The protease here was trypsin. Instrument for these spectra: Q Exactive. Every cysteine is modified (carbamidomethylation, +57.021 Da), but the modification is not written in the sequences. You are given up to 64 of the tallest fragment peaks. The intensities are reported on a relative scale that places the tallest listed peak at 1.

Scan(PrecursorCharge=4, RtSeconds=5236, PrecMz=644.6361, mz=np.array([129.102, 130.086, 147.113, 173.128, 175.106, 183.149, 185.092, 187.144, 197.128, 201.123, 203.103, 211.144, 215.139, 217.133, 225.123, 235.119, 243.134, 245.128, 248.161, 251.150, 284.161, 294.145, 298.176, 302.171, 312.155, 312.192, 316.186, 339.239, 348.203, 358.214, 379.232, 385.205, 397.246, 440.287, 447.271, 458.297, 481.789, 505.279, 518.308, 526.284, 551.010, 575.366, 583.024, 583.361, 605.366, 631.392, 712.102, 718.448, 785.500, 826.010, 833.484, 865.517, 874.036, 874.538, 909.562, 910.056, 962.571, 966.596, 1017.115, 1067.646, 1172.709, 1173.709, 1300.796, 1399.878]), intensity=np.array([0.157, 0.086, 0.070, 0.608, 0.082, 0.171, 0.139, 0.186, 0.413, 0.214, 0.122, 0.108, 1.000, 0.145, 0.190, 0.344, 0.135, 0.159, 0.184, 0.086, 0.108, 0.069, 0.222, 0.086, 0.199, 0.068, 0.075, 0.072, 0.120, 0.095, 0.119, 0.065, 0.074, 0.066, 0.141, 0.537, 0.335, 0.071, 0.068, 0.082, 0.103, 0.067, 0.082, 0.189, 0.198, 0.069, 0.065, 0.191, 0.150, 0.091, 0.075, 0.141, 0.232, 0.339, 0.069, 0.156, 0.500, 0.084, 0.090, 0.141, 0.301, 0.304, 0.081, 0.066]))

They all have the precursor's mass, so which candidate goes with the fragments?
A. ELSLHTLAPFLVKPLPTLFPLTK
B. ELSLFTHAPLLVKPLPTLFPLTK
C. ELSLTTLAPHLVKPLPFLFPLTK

C, peptide ELSLTTLAPHLVKPLPFLFPLTK. Compare the matched b and y ions: 6 for A, 8 for B and 15 for C.

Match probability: 0.99
Interpreted peaks: 147.11 is y1, 248.16 is y2, 458.30 is y4, 605.37 is y5, 718.45 is y6, 865.52 is y7, 962.57 is y8, 481.79 is y8++, 1172.71 is y10, 1300.80 is y11, 1399.88 is y12, 874.04 is y15++, 583.02 is y15+++, 909.56 is y16++, 243.13 is b2, 129.10 is y1-H2O, 130.09 is y1-NH3, 440.29 is y4-H2O, 225.12 is b2-H2O, 312.16 is b3-H2O, 526.28 is b5-H2O, 215.14 is a2, 302.17 is a3, 173.13 is internal-LS-CO, 175.11 is internal-TT-CO, 183.15 is internal-PL-CO, 185.09 is internal-TT-H2O, 201.12 is internal-LS, 203.10 is internal-TT, 211.14 is internal-PL, 217.13 is internal-PF-CO, 235.12 is internal-PH, 245.13 is internal-PF, 251.15 is internal-HL, 298.18 is internal-LTT-H2O, 312.19 is internal-PLT, 316.19 is internal-LTT, 339.24 is internal-KPL, 348.20 is internal-PHL, 358.21 is internal-LPF, 447.27 is internal-PHLV, 505.28 is internal-PFLF, 575.37 is internal-PHLVK, 874.54 is y15++ M+1, 1173.71 is y10 M+1